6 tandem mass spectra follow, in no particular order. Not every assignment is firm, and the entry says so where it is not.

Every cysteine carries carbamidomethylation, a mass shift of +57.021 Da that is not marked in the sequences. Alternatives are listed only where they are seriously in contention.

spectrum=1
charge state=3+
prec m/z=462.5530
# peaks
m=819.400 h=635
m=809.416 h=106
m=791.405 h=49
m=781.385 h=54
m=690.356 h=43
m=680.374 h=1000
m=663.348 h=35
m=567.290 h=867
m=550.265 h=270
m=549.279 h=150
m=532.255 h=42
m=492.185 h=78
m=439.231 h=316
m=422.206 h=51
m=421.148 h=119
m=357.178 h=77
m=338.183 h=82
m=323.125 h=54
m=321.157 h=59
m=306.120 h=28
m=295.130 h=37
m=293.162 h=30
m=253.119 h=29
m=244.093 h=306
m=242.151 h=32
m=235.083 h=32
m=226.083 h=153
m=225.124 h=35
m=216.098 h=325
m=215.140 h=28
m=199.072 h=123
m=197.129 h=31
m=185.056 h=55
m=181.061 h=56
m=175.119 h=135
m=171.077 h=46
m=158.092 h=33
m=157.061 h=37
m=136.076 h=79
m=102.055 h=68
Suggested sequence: HN(-17.03)ADALSDRFEK [speculative]
Neutral mass: 1384.637 Da
Annotated peaks: 102.055 is imm. E; 235.083 is b(2); 306.120 is b(3); 421.148 is b(4); 492.185 is b(5); 532.255 is y(9)-NH3++; 567.290 is y(10)-H2O++; 781.385 is y(6)

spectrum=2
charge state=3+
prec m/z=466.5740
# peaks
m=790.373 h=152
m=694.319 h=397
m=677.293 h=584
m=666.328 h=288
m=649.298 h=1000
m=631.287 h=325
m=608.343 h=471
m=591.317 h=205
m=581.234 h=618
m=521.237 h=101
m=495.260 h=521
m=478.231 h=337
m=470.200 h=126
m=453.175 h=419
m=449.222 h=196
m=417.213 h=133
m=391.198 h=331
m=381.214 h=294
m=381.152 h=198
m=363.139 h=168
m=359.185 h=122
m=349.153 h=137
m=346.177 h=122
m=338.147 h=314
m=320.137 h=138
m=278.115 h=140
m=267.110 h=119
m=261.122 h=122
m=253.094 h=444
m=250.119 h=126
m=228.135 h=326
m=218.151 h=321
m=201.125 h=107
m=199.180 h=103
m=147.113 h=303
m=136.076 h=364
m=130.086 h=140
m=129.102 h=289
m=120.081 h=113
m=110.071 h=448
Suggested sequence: not identified
Neutral mass: 1396.700 Da

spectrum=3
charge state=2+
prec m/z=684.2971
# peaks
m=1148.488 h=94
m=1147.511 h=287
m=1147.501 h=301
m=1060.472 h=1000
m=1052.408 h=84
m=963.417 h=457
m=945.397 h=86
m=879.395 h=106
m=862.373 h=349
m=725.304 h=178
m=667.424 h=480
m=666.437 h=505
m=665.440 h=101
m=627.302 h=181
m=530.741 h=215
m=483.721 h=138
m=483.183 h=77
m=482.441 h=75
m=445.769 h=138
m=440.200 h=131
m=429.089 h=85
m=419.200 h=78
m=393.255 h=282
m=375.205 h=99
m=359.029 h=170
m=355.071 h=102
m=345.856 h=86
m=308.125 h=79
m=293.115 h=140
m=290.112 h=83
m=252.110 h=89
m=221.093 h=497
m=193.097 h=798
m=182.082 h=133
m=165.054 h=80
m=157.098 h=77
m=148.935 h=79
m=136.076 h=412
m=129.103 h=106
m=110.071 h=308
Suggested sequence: GYSPTHREEEY [firm]
Calculated mass: 1366.5790 Da
Mass error: +0.5 ppm
Cleavages seen: 6 of 10
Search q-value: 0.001
From protein: Filaggrin (FLG, P20930)
Neutral mass: 1366.580 Da
Annotated peaks: 110.071 is imm. H; 136.076 is imm. Y; 182.082 is y(1); 193.097 is a(2); 221.093 is b(2); 290.112 is b(3)-H2O; 293.115 is y(2)-H2O; 308.125 is b(3); 530.741 is y(8)++; 725.304 is y(5); 862.373 is y(6); 963.417 is y(7); 1060.472 is y(8); 1147.501 is y(9)

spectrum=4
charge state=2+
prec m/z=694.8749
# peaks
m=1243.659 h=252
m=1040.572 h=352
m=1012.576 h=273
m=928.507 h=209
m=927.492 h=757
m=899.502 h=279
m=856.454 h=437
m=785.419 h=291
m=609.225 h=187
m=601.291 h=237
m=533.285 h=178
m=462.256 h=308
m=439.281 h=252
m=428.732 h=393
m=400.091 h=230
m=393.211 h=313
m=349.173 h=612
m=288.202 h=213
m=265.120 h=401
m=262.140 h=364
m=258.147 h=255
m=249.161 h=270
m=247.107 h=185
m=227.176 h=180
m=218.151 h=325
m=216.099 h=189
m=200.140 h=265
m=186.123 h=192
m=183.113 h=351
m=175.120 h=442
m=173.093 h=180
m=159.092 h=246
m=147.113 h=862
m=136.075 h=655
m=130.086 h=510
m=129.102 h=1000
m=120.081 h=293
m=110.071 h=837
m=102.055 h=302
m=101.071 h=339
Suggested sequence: RSEVELAAALSDK [firm]
Calculated mass: 1387.7307 Da
Mass error: +3.3 ppm
Cleavages seen: 7 of 12
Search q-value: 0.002
From protein: Lamin-B2 (LMNB2, Q03252)
Neutral mass: 1387.735 Da
Annotated peaks: 102.055 is imm. E; 129.102 is y(1)-H2O; 130.086 is y(1)-NH3; 147.113 is y(1); 262.140 is y(2); 349.173 is y(3); 393.211 is b(7)++; 428.732 is b(8)++; 462.256 is y(4); 601.291 is b(5); 785.419 is b(7); 856.454 is b(8); 927.492 is b(9); 1012.576 is a(10); 1040.572 is b(10)

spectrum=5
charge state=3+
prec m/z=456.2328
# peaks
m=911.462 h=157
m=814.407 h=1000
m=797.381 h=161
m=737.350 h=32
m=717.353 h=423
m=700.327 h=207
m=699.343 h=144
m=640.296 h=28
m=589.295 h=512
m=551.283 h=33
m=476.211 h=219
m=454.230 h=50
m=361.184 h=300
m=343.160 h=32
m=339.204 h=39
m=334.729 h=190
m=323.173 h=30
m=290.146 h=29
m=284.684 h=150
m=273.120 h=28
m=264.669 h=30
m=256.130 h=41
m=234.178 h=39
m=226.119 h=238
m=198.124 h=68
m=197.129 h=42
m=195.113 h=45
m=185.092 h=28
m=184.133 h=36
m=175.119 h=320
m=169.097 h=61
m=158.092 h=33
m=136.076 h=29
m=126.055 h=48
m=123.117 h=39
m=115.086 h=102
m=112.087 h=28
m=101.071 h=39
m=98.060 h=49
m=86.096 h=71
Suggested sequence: no reliable match
Neutral mass: 1365.677 Da

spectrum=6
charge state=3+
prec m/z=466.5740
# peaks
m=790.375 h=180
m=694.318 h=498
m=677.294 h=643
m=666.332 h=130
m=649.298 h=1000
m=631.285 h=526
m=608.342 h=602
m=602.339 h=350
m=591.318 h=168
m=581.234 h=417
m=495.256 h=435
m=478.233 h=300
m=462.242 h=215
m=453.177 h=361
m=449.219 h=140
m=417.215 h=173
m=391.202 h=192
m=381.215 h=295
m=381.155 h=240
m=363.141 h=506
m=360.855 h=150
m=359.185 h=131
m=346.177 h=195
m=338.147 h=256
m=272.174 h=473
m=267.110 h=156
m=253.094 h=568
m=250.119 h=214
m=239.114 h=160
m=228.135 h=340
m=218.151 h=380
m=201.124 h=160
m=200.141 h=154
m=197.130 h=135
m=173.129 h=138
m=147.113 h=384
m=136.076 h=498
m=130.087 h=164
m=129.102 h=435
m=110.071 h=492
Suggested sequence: unknown
Neutral mass: 1396.700 Da

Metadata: The sample comes from Homo sapiens. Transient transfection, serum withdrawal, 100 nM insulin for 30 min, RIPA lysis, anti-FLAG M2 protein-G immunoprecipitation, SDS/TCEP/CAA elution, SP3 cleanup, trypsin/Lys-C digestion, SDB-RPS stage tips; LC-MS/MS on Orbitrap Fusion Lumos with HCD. Sample details: strain: HEK293T; material: cells; treatment: insulin; dose: 100 nM; time: 30 min; extract: anti-FLAG immunoprecipitation. Enzymatic digestion was performed using trypsin. The data come from Orbitrap Fusion Lumos. These are deconvoluted peaks, so an ion of higher charge, the precursor included, can appear at its 1+ m/z.